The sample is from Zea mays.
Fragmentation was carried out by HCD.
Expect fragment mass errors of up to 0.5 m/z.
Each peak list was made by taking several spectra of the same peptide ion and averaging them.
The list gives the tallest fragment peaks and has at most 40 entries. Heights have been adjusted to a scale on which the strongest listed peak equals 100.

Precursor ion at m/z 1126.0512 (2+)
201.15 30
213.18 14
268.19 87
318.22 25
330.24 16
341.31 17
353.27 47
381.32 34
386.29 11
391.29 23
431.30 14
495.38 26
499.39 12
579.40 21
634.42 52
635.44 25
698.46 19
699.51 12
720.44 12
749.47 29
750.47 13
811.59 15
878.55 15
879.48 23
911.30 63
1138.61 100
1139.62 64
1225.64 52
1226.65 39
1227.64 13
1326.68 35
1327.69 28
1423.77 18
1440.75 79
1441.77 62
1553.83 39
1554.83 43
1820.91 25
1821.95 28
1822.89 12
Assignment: LSETPGLINTSPYEDGWMIK - firm, 99%
Elemental formula: C101H155N23O33S; Bonds covered: 12 of 19; Order not shown by the fragments: L1-S2, P5-L7, P12-Y13, G16-W17, M18-K20
Peaks accounted for: 391.29 (y3), 634.42 (y5), 749.47 (y6), 878.55 (y7), 1138.61 (y9), 1225.64 (y10), 1326.68 (y11), 1440.75 (y12), 1553.83 (y13), 1820.91 (y16), 911.30 (y16++), 201.15 (b2), 330.24 (b3), 431.30 (b4), 698.46 (b7), 811.59 (b8), 1423.77 (y12-NH3), 635.44 (y5 isotope), 750.47 (y6 isotope), 1139.62 (y9 isotope), 1226.65 (y10 isotope), 1327.69 (y11 isotope), 1441.77 (y12 isotope), 1554.83 (y13 isotope), 1821.95 (y16 isotope)